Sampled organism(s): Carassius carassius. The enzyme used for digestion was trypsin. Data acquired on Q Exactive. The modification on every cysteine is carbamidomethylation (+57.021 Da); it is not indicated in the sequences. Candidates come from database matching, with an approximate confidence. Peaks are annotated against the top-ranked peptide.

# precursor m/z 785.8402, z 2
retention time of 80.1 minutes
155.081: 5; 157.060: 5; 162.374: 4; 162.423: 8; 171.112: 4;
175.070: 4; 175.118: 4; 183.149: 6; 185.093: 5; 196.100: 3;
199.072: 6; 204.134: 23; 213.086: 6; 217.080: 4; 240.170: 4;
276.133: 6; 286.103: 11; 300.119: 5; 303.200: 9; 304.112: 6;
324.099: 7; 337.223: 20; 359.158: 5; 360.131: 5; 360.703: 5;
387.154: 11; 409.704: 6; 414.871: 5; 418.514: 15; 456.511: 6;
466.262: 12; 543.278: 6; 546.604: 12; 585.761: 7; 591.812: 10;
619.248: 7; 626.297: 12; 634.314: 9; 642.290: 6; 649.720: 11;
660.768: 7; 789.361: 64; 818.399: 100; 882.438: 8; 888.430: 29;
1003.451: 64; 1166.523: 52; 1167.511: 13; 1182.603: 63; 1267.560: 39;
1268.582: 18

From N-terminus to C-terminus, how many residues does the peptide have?
13 residues long.

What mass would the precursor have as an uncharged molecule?
With 1.00728 as the proton mass, (m/z − 1.00728) × 2 = 1569.666 Da.

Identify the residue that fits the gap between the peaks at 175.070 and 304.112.
It works out to 129.042, which fits glutamate (E) (residue mass 129.043).

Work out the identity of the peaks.
204.134 -> y2, 303.200 -> y3, 466.262 -> y4, 626.297 -> y5, 789.361 -> y6, 888.430 -> y7, 1003.451 -> y8, 1166.523 -> y9, 1267.560 -> y10, 175.070 -> b2, 304.112 -> b3, 157.060 -> b2-H2O, 286.103 -> b3-H2O, 387.154 -> b4-H2O, 199.072 -> internal-SE-H2O, 217.080 -> internal-SE, 324.099 -> internal-YC

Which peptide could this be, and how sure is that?
1. SSETYDVYCYVGK: 0.99

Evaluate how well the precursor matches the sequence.
Expected m/z 785.8401; deviation +0.1 ppm.

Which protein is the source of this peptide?
Versican core protein (LOC113110272, A0A6P6Q9P4, Carassius auratus), residues 242 to 254.